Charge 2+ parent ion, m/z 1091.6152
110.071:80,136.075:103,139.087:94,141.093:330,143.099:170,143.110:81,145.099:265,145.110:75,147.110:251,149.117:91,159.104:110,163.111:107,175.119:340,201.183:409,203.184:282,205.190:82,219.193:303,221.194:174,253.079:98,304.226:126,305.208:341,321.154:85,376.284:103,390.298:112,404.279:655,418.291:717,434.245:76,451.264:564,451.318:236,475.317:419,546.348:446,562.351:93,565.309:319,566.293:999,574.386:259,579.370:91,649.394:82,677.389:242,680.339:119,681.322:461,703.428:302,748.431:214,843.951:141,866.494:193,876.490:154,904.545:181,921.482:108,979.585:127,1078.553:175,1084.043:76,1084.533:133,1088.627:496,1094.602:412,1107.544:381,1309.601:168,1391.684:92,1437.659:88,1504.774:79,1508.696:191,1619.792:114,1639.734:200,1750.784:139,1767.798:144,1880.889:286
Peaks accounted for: 451.318 y1 +K(+304.21) | 579.370 y2 +Q | 904.545 y5 +PEV | 1088.627 y7 +PS | 404.279 b1 +(+304.21)-V | 475.317 b2 +A | 574.386 b3 +V | 703.428 b4 +E | 866.494 b5 +Y | 979.585 b6 +L | 1094.602 b7 +D | 1504.774 b11 | 562.351 y2-NH3 | 376.284 a1 | 136.075 immonium Y
Match: (+304.21)-VAVEYLDPSPEVQK(+304.21)
P(correct): 99%
Modified residues: an iTRAQ 8-plex tag on the N-terminus and an iTRAQ 8-plex tag on K14; Formula: C85[13C]14H160N22[15N]2O30; Monoisotopic mass: 2181.2143 Da; Precursor mass error: +0.7 ppm; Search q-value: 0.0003; Source protein: Mitotic checkpoint protein BUB3 (C7M84_018399, A0A3R7SJK4); Species: Penaeus vannamei; Residues whose order the peaks leave open: P8-S9, P10-E11
Probably co-isolated: (+304.21)-LQMAQSDANQINNLYR (2+), giving 175.119 y1 | 451.264 y3 | 565.309 y4 | 748.431 b4 | 876.490 b5 | 1078.553 b7 | 1391.684 b10

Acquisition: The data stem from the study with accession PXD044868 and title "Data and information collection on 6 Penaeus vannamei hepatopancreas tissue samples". The sample was prepared from Penaeus vannamei. Hepatopancreas protein extraction, iTRAQ labelling of pooled subgroups (3 per group), LC-MS/MS on a Q Exactive HF. Experimental condition: material: hepatopancreas; treatment: white spot syndrome virus infection; time: 12 h post infection. The peptides come from proteins digested with trypsin. Acquisition was done on Q Exactive HF.